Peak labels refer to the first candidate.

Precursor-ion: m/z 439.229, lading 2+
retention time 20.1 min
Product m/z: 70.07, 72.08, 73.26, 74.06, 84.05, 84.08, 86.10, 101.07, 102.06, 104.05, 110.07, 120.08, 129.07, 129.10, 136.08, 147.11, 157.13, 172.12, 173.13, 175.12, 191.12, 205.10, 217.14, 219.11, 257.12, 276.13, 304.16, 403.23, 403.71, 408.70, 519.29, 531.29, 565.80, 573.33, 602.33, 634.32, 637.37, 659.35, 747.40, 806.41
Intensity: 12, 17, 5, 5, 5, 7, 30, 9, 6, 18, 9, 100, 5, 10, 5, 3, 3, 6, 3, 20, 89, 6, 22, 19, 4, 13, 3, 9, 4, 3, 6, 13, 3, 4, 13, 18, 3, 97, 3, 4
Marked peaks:
| m/z | ion |
|---|---|
| 120.08 | immonium F |
| 659.35 | y6 |
| 191.12 | a2 |
| 175.12 | y1 |
| 219.11 | b2 |
| 72.08 | immonium V |
| 602.33 | y5 |
| 531.29 | y4 |
| 276.13 | b3 |
| 403.23 | y3 |
| 101.07 | immonium Q |
| 102.06 | immonium E |
| 205.10 | internal FG |
| 129.07 | internal GA |
| 84.05 | immonium E-H2O |
| 403.71 | y7^2+ |
| 257.12 | internal GAQ |
| 806.41 | y7 |
| 304.16 | y2 |
Hits:
- AFGAQVER (firm, 99%)
Intensity explained: 71%; Cleavages seen: 7 of 7; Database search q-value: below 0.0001; Protein: 3-phosphoshikimate 1-carboxyvinyltransferase (aroA, A1B474); Protein's organism: Paracoccus denitrificans; Measured neutral mass: 876.443 Da; Order not fixed by the main ion series: none

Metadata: The sample derives from Paracoccus denitrificans SD1. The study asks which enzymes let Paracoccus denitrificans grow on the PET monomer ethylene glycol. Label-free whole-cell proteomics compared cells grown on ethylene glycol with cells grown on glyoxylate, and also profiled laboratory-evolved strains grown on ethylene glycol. Recorded for this sample: material: cells. Enzymatic digestion was performed using trypsin. Recorded with HCD fragmentation (instrument: Orbitrap Exploris 480).